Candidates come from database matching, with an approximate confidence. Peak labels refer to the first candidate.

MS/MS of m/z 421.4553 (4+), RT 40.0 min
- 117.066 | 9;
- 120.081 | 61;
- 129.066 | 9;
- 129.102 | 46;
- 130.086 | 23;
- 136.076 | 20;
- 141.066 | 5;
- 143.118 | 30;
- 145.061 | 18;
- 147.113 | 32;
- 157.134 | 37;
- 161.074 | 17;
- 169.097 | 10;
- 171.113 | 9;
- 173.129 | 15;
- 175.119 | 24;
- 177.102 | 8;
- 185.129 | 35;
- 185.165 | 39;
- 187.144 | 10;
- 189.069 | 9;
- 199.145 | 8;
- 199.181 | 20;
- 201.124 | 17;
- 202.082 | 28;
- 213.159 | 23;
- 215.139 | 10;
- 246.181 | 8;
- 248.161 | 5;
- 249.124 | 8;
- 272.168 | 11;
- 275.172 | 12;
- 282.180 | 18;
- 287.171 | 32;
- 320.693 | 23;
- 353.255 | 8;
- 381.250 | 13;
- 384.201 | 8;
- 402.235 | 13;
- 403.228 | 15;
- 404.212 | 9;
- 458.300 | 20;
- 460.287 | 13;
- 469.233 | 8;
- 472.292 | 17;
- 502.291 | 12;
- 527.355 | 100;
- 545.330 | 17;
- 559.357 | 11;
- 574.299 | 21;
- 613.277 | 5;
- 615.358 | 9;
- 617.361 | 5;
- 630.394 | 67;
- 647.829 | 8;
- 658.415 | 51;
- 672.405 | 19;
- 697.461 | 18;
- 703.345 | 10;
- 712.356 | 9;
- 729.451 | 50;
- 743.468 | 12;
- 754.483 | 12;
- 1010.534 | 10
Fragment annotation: 147.11 -> y1 +K; 275.17 -> y3 +GA; 502.29 -> y5 +NL; 1010.53 -> y9; 574.30 -> y10^2 +H; 647.83 -> y11^2 +F; 712.36 -> y12^2 +E; 129.07 -> b2 +AG; 129.10 -> y1-H2O; 130.09 -> y1-NH3; 201.12 -> y2-NH3; 703.35 -> y12-H2O^2; 120.08 -> immonium F
Proposed peptide: AGMEFHEELHNLGAK
Estimated probability: 0.99
Calculated mass: 1681.7882 Da; Precursor error: +2.3 ppm; Explained intensity: 21%; Backbone bonds with an ion: 8 of 14; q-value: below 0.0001; Neutral mass: 1681.792 Da

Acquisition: The study covers Homo sapiens and Mus musculus. Recorded for this sample: strain: hiPSC-derived induced neurons; material: induced neurons; time: 3 weeks; extract: postsynaptic density fraction. The protease here was trypsin. Which instrument and fragmentation? Q Exactive and HCD.